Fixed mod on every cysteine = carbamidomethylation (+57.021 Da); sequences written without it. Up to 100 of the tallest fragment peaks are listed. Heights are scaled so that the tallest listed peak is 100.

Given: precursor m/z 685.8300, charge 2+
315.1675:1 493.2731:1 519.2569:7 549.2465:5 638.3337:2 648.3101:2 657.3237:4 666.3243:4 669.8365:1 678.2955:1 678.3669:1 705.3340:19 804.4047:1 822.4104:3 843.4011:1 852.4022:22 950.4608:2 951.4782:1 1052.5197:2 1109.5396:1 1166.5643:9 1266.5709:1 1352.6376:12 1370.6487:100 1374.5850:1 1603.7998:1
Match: GFGGK[Lactyl]FGVQMDR (confidence 90%)
Modified residues: lactylation on K5
Formula: C60H91N17O18S
Theoretical neutral mass: 1369.6449 Da
Mass error: +0.4 ppm
Explained intensity: 89%
Bonds covered: 9 of 11
Organism: Mus musculus
Precursor neutral mass: 1369.645 Da
Order taken from the database: M10-R12
Ion assignments: 1370.6487 -> parent+, 852.4022 -> y7+, 705.3340 -> y6+, 1166.5643 -> y10+, 519.2569 -> b5+, 549.2465 -> y4+, 657.3237 -> y11++, 666.3243 -> b6+, 822.4104 -> b8+, 1052.5197 -> y8+, 638.3337 -> a6+, 950.4608 -> b9+, 648.3101 -> y5+, 804.4047 -> b8-H2O+, 1109.5396 -> y9+, 315.1675 -> internal GGK[Lactyl]

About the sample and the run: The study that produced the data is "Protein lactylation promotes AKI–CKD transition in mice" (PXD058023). The sample was sourced from Mus musculus. Conditions of this sample: material: kidney. The proteins had been digested by trypsin. Spectrometer: timsTOF Pro. Processing: isotope clusters collapsed and converted to charge 1; other peaks left as measured.